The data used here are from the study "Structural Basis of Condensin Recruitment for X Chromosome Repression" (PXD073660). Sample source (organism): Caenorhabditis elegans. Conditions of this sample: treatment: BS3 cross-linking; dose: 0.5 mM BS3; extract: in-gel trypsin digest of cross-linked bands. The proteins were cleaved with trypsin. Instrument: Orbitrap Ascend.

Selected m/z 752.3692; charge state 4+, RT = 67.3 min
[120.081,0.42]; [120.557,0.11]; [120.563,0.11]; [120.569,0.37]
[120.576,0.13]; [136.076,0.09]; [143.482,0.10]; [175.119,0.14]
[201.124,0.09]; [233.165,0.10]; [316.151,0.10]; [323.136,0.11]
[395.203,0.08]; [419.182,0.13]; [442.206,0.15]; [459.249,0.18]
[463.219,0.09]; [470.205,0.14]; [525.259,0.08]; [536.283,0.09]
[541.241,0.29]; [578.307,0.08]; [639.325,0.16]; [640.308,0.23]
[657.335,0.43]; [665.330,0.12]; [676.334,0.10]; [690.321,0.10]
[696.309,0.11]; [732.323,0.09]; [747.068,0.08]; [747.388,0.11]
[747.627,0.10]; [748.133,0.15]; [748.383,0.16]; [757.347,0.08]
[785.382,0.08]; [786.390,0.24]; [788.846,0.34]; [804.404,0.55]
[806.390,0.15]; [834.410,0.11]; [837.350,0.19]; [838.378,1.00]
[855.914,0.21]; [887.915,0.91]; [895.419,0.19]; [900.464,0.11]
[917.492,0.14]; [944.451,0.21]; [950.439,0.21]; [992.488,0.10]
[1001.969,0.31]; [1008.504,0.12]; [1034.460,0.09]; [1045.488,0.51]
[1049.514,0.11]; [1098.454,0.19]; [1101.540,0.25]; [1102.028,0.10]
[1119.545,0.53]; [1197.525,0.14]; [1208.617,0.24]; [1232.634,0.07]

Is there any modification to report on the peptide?
Yes, this peptide has carbamidomethylation on H16, carbamidomethylation on C21 and oxidation on M24.

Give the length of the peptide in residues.
26 residues.

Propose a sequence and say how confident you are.
QPNFAVFLSDIVVNAH[Carbamidomethyl]VSGEC[Carbamidomethyl]ETM[Oxidation]LR
Confidence: 90%

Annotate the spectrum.
y14^2+ = 838.378 | y15^2+ = 887.915 | b7 = 804.404 | b10 = 1119.545 | y18^2+ = 1045.488 | b6 = 657.335 | imm F = 120.081 | y13^2+ = 788.846 | y17^2+ = 1001.969 | b5-17 = 541.241 | b10-18 = 1101.540 | b7-18 = 786.390 | b6-17 = 640.308 | y16^2+ = 944.451 | y15-64^2+ = 855.914 | y9 = 1098.454 | b6-18 = 639.325 | b4-17 = 470.205 | y1 = 175.119 | b8 = 917.492 | y10 = 1197.525 | y5 = 665.330 | b8-17 = 900.464 | b3-17 = 323.136 | y11^2+ = 696.309 | int(LSD) = 316.151 | y19^2+ = 1102.028 | int(LS) = 201.124 | int(FLSD) = 463.219 | y9-64 = 1034.460 | y4 = 536.283 | b11 = 1232.634

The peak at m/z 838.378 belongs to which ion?
m/z 838.378 represents y14^2+, namely the last 14 residues (VNAHVSGECETMLR), charge 2+.

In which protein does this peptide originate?
Condensin complex subunit capg-1 (capg-1, G5EFJ4), residues 799 to 824.

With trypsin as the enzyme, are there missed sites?
It has none.

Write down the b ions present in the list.
b6, b7, b8, b10 and b11.